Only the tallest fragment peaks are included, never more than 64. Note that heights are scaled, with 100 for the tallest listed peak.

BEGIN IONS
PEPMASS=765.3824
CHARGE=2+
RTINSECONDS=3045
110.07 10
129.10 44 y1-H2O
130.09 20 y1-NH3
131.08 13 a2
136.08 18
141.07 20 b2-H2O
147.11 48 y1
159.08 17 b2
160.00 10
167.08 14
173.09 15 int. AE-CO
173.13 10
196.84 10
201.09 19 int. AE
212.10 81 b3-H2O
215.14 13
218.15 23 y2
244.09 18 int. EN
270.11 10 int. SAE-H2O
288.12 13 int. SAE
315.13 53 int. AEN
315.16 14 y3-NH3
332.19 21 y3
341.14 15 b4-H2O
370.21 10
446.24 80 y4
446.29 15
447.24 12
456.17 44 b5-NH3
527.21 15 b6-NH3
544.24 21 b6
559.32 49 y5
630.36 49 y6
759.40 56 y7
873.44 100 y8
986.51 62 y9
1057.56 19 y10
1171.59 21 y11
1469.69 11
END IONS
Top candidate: ASAENALNEAINNAK
Chance of being right: 0.99
Alternatives: none
Formula: C62H104N20O25 | Monoisotopic mass: 1528.7481 Da | Matched intensity: 88% | Backbone bonds with an ion: 12 of 14 | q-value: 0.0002 | Observed mass: 1528.750 Da

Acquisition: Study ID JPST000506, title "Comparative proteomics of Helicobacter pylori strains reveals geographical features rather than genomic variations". Sample conditions: organism: Helicobacter pylori. Digestion of the proteins employed trypsin.